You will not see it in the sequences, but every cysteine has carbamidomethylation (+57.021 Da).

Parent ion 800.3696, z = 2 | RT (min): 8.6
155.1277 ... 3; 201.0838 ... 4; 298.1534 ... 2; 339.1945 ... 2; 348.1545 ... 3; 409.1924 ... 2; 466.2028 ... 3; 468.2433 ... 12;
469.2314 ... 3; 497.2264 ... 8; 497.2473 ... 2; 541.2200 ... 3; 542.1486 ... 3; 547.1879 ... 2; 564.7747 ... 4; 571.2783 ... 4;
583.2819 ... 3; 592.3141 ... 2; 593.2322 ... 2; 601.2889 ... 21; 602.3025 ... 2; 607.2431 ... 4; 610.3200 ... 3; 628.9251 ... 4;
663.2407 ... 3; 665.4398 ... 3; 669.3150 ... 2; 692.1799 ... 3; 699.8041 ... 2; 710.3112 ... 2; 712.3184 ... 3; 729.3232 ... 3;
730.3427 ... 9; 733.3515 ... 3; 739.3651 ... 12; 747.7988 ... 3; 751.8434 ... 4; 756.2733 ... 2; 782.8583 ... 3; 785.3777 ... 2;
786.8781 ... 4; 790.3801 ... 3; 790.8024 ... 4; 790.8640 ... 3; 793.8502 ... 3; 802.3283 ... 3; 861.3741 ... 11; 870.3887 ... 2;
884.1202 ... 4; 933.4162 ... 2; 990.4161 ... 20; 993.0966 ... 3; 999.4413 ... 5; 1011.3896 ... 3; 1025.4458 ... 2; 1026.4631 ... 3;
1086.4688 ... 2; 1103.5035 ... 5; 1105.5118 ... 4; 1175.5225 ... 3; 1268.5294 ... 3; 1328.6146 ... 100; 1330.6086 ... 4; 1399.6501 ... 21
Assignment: EAAPGALEMEPAEER [0.99]
Theoretical neutral mass: 1598.7246 Da
Explained intensity: 64%
Source protein: HDGF like 1 (Hdgfl1, Q2VPR5)
Protein positions: 228-242
Interpreted peaks:
y5: 601.2889
y6: 730.3427
y7: 861.3741
y8: 990.4161
y9: 1103.5035
y12: 1328.6146
y13: 1399.6501
b2: 201.0838
b6: 497.2264
b7: 610.3200
b8: 739.3651
b9: 870.3887
b10: 999.4413
y5-18: 583.2819
y6-18: 712.3184
y9-17: 1086.4688
b7-18: 592.3141
int. PGALE: 468.2433

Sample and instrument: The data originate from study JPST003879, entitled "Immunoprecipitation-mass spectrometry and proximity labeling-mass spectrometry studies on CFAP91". Sample source (organism): Mus musculus. The study asks which proteins interact with or lie close to the radial spoke 3 protein CFAP91 in mouse testis and sperm. Testis lysates from wild-type mice and from Cfap91 knockout mice rescued with a CFAP91-BioID2-3xFLAG transgene were immunoprecipitated with anti-FLAG. Sperm from the same genotypes were biotin-labelled and streptavidin pull-downs were analysed by LC-MS/MS. Digested with trypsin.